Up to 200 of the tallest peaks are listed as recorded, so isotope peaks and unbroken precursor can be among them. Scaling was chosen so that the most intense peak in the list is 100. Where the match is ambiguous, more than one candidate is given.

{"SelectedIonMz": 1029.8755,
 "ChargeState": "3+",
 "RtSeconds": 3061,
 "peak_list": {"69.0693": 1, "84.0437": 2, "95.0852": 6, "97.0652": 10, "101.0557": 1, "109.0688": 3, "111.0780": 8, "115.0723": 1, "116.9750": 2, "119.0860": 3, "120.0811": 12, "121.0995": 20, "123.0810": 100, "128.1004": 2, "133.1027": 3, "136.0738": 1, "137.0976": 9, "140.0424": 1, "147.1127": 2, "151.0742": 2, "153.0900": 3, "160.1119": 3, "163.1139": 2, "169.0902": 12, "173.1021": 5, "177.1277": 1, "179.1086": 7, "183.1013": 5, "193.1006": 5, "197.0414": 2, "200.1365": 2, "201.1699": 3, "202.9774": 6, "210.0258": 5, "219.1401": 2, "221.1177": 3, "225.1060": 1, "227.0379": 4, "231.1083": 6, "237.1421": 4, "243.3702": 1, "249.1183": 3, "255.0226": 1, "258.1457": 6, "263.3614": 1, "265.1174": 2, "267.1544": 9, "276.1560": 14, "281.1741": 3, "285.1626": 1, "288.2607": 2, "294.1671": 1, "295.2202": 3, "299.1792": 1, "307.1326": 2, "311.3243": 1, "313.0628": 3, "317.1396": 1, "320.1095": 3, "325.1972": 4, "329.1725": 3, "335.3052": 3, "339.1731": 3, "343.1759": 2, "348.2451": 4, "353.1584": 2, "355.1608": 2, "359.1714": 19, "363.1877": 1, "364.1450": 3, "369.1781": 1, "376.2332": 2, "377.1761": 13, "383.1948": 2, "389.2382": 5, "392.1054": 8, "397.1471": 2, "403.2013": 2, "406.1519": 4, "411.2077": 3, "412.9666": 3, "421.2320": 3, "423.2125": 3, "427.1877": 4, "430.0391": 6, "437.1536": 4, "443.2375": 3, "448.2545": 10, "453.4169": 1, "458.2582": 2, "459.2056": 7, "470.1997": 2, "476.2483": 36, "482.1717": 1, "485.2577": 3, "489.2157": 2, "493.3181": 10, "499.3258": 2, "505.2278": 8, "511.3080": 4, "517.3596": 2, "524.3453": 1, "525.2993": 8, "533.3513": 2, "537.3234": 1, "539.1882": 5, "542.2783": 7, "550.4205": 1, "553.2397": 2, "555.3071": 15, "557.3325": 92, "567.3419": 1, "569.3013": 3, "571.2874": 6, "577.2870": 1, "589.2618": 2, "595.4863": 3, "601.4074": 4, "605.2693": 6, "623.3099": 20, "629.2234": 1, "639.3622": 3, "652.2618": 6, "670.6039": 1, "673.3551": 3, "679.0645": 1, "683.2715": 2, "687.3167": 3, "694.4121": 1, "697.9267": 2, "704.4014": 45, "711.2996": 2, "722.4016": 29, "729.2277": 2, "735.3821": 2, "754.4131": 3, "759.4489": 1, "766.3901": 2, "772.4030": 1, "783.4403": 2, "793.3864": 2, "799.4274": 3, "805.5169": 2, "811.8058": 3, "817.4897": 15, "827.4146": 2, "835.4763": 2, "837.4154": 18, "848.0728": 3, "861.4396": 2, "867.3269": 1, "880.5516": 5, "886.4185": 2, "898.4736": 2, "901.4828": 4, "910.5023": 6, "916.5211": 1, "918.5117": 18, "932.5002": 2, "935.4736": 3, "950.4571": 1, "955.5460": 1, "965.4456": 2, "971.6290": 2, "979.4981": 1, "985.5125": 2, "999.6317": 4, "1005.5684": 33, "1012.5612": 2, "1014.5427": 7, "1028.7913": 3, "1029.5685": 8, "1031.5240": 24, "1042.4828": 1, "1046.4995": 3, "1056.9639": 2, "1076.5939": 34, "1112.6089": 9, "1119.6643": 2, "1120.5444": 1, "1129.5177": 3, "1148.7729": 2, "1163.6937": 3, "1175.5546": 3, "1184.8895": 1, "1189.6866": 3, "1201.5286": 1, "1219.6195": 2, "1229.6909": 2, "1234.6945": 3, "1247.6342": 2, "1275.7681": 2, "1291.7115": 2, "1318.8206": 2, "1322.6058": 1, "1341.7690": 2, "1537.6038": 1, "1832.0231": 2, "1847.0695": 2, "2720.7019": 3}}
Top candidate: FTQVFVDPLTVIDM[+15.9949]EFIASTLFPAIEK
Assignment confidence: almost certain
Elemental formula: C146H223N29O42S
Theoretical neutral mass: 3086.5926 Da
Precursor mass error: +3.9 ppm
Taxon: Homo sapiens
Fragment ions: 84.0437: immonium E-H2O, 120.0811: immonium F, 147.1127: y1, 231.1083: b2-H2O, 258.1457: y2-H2O, 276.1560: y2, 359.1714: b3-H2O, 377.1761: b3, 389.2382: y3, 448.2545: a4, 476.2483: b4, 524.3453: int. PLTVI, 557.3325: y5, 623.3099: b5, 704.4014: y6, 722.4016: b6, 817.4897: y7, 837.4154: b7, 918.5117: y8, 1005.5684: y9, 1076.5939: y10, 1189.6866: y11

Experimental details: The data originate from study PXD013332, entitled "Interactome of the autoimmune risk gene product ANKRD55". The material is from Homo sapiens. The sample: strain: HEK293; material: cells; genotype: overexpression of FLAG-ANKRD55 isoform 001; extract: total protein extract, FLAG immunoprecipitate; method: nanoLC-MS/MS, LTQ Orbitrap XL, DDA CID. The digestion used trypsin. The method of fragmentation was CID.